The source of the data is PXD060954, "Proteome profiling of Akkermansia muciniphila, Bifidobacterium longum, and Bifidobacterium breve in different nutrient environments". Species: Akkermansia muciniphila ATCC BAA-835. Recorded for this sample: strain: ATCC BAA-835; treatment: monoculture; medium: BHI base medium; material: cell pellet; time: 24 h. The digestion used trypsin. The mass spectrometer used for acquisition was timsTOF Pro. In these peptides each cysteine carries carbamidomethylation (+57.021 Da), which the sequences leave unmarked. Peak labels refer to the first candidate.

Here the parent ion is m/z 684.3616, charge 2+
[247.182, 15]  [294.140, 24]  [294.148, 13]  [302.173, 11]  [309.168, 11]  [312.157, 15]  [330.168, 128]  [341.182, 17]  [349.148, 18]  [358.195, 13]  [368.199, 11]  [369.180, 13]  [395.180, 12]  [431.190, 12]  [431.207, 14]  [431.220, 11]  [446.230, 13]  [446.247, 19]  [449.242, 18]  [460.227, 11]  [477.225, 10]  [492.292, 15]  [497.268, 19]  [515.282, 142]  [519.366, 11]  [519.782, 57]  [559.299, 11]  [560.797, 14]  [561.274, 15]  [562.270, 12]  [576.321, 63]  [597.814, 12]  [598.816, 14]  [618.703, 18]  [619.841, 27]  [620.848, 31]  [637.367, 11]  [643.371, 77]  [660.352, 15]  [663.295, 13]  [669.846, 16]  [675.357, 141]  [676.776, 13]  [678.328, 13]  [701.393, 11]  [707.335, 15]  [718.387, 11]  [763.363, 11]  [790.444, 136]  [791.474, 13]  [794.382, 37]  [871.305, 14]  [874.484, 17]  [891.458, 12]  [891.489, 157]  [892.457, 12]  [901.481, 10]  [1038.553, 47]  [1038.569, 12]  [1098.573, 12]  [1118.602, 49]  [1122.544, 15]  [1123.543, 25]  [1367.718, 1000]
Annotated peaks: 515.282 -> y5; 643.371 -> y6; 790.444 -> y7; 891.489 -> y8; 446.247 -> y8²⁺; 1038.569 -> y9; 519.782 -> y9²⁺; 576.321 -> y10²⁺; 619.841 -> y11²⁺; 330.168 -> b3; 1122.544 -> b10; 497.268 -> y5-H2O; 312.157 -> b3-H2O; 707.335 -> b6-H2O; 302.173 -> a3; 675.357 -> prec-H2O²⁺; 1367.718 -> prec
Rank 1: ESLFTFKPGDVK
P(correct): 99%
Elemental formula: C64H98N14O19; Theoretical neutral mass: 1366.7133 Da; Mass error: -3.4 ppm; Share of listed intensity explained: 73%; Bond coverage: 8 of 11; Source protein: Cell division protein FtsA (Amuc_1101, B2UR42); Taxon: Akkermansia muciniphila; Observed mass: 1366.709 Da